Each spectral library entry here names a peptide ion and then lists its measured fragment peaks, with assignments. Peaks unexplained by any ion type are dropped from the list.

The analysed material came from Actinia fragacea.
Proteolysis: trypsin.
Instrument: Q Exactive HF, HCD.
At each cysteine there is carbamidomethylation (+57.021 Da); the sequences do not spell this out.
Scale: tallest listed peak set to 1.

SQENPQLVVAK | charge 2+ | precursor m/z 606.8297
101.071|0.426 = Imm-Q, 102.055|0.256 = Imm-E, 129.102|1.000 = y1-18
147.112|0.780 = y1, 199.071|0.198 = b2-17, 201.122|0.232 = y2-17
216.097|0.709 = b2, 218.149|0.176 = y2, 317.217|0.196 = y3
438.270|0.186 = internal PQLV, 754.477|0.599 = y7, 868.518|0.244 = y8
997.563|0.242 = y9
Posterior probability: 99%

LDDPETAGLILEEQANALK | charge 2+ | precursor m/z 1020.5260
129.103|0.194 = y1-18, 147.113|0.167 = y1, 227.103|0.277 = internal PE
242.149|0.127 = internal AGL, 260.197|0.129 = y2, 310.140|0.245 = internal PET-18
328.151|0.260 = internal PET, 344.144|0.127 = b3, 441.200|0.126 = b4
445.278|0.132 = y4, 516.316|0.293 = y5, 569.290|0.173 = internal PETAGL
671.287|0.158 = b6, 742.322|0.189 = b7, 773.416|0.258 = y7
799.345|0.191 = b8, 902.458|0.438 = y8, 912.431|0.225 = b9
1015.537|0.699 = y9, 1025.510|0.129 = b10, 1128.624|0.755 = y10
1241.707|0.216 = y11, 1298.731|1.000 = y12, 1369.769|0.490 = y13
1470.805|0.220 = y14
Posterior probability: 99%

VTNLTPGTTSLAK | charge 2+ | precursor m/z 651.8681
129.103|0.218 = y1-18, 147.113|0.186 = y1, 173.129|0.304 = a2
183.113|0.120 = b2-18, 200.140|0.144 = y2-18, 201.124|0.265 = b2
218.150|0.122 = y2, 297.156|0.194 = b3-18, 315.167|0.237 = b3
329.182|0.156 = internal TNL, 331.234|0.104 = y3, 774.435|1.000 = y8
875.485|0.318 = y9, 1102.616|0.082 = y11
Posterior probability: 99%

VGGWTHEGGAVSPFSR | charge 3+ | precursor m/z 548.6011
102.055|0.210 = Imm-E, 110.071|0.312 = Imm-H, 120.080|1.000 = Imm-F
129.102|0.763 = a2, 157.097|0.248 = b2, 159.091|0.237 = Imm-W
175.118|0.216 = y1, 315.165|0.248 = internal GAVS, 506.269|0.476 = y4
572.277|0.250 = y11^2, 593.300|0.456 = y5, 772.860|0.409 = y15^2
877.448|0.449 = y9, 952.422|0.238 = b10, 1006.488|0.334 = y10
Posterior probability: 99%

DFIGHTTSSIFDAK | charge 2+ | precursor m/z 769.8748
110.071|0.717 = Imm-H, 120.081|0.437 = Imm-F, 129.102|0.984 = y1-18
130.086|0.258 = y1-17, 147.112|0.702 = y1, 195.086|0.243 = internal GH
218.149|1.000 = y2, 235.106|0.640 = a2, 263.101|0.673 = b2
333.175|0.374 = y3, 480.242|0.311 = y4, 542.270|0.252 = a5
544.771|0.329 = y10-18^2, 553.776|0.218 = y10^2, 570.262|0.271 = b5
573.281|0.269 = y11-18^2, 582.285|0.402 = y11^2, 671.308|0.199 = b6
868.435|0.422 = y8, 928.411|0.223 = b9-18, 946.421|0.334 = b9
969.482|0.674 = y9, 1041.490|0.224 = b10-18, 1163.562|0.689 = y11
1321.596|0.252 = b12
Posterior probability: 99%